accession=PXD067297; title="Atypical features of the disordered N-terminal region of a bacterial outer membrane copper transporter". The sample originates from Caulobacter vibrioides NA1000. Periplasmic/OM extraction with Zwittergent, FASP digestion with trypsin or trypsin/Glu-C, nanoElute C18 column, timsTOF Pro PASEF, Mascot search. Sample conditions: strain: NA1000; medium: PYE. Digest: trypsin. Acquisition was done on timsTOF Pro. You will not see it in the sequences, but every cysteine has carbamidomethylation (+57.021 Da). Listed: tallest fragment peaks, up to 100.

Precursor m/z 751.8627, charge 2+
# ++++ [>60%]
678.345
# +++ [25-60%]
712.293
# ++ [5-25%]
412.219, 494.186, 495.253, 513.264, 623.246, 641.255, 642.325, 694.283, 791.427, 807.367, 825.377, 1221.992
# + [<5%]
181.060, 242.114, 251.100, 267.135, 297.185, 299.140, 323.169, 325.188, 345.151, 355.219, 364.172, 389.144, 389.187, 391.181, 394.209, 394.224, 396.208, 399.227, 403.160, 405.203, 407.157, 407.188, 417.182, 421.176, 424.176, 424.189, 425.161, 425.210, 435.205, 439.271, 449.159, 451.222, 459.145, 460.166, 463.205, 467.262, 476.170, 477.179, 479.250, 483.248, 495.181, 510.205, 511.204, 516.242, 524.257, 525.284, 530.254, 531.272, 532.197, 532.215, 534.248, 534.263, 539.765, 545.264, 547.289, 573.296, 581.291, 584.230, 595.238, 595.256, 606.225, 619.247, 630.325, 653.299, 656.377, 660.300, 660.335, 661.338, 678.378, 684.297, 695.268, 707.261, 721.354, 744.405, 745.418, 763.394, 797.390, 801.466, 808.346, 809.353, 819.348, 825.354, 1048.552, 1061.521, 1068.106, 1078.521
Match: DYQSFAIPGVASTF, probability 0.99
Elemental formula: C70H99N15O22
Mass error: +1.3 ppm
Share of listed intensity explained: 59%
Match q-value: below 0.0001
Source protein: TonB dependent receptor (CCNA_03615, A0A0H3CDK2)
Protein positions: 418-431
Residues whose order the peaks leave open: D1-Q3, G9-V10, A11-S12, T13-F14
Peak assignments:
- y2 +TF, 267.135
- y6, 581.291
- y7 +P, 678.345
- y8 +I, 791.427
- b3 +DYQ, 407.157
- b4 +S, 494.186
- b5 +F, 641.255
- b6 +A, 712.293
- b7 +I, 825.377
- b10 +PGV, 1078.521
- y4-H2O, 407.188
- y7-H2O, 660.335
- b3-H2O, 389.144
- b5-H2O, 623.246
- b6-H2O, 694.283
- b6-NH3, 695.268
- b7-H2O, 807.367
- b7-NH3, 808.346
- a2, 251.100
- a6, 684.297
- internal PGVA, 325.188
- internal PGVAS, 412.219
- internal PGVAST, 513.264